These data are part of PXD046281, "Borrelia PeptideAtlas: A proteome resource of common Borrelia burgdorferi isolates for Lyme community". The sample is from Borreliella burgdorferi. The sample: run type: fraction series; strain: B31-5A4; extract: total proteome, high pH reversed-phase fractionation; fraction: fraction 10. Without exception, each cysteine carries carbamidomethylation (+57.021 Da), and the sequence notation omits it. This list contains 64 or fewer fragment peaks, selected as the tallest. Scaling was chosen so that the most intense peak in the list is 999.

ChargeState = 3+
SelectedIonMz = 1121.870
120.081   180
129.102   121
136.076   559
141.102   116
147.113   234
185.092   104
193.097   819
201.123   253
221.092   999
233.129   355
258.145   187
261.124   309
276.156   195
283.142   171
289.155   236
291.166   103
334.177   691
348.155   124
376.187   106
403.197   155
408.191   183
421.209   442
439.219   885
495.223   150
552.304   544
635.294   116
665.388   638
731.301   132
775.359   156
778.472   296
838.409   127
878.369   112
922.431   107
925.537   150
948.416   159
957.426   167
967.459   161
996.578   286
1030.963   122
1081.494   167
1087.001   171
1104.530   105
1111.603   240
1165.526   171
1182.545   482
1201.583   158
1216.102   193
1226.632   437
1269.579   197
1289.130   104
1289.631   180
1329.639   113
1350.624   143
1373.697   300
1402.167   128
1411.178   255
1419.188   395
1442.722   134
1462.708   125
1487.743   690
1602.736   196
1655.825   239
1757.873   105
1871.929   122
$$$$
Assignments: 120.081 is imm. F, 129.102 is y1-H2O, 136.076 is imm. Y, 147.113 is y1, 185.092 is int. SP, 193.097 is a2, 201.123 is int. LS, 221.092 is b2, 233.129 is int. PY-CO, 258.145 is y2-H2O, 261.124 is int. PY, 276.156 is y2, 334.177 is b3, 348.155 is int. SPY, 403.197 is b4-H2O, 408.191 is int. PYF, 421.209 is b4, 439.219 is y3, 495.223 is int. SPYF, 552.304 is y4, 665.388 is y5, 778.472 is y6, 925.537 is y7, 996.578 is y8, 1111.603 is y9, 1226.632 is y10, 1373.697 is y11, 1487.743 is y12, 1655.825 is y14-H2O
Top candidate: GYLSPYFSTNK(+42.01)ENM(+15.99)SVNFDDAFILIYEK
Est. probability: 0.60
Close rivals: (+42.01)-GYLSPYFSTNKENM(+15.99)SVNFDDAFILIYEK (prob. 0.40)